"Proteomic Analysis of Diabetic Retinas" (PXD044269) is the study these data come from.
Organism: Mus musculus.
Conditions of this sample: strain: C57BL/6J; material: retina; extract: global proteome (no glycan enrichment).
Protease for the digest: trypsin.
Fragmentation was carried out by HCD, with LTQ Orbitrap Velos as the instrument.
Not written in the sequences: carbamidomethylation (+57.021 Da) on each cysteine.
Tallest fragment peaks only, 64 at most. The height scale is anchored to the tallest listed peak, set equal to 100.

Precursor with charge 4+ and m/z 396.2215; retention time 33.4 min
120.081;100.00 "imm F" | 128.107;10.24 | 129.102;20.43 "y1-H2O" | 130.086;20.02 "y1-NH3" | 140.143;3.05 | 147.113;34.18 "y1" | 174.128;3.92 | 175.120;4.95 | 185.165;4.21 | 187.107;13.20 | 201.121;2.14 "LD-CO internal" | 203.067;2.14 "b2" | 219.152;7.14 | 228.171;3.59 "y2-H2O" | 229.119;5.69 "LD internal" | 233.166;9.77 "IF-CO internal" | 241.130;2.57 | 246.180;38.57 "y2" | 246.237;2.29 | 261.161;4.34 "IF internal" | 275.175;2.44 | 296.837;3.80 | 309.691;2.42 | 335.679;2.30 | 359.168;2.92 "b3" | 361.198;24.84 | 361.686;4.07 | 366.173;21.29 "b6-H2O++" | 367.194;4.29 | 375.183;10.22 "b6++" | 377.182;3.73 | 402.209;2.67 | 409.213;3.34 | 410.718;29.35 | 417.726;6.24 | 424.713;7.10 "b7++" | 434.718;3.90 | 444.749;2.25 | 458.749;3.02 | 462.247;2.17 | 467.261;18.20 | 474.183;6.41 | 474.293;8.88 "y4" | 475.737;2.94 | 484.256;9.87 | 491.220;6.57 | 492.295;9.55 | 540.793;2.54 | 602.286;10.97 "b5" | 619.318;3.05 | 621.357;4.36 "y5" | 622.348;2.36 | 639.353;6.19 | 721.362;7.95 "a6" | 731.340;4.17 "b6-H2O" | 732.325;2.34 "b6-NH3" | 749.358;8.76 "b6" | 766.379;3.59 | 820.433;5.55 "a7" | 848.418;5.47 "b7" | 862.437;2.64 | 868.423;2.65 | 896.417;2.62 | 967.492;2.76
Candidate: SDRDKFVIFLDVK
How sure: 0.99
PTMs: none; Molecular formula: C73H116N18O21; Calculated mass: 1580.8562 Da; Error: +0.4 ppm; Explained intensity: 59%; Cleavages seen: 9 of 12; Taxon: Mus musculus; Order not fixed by the main ion series: S1-D2, D4-K5, L10-D11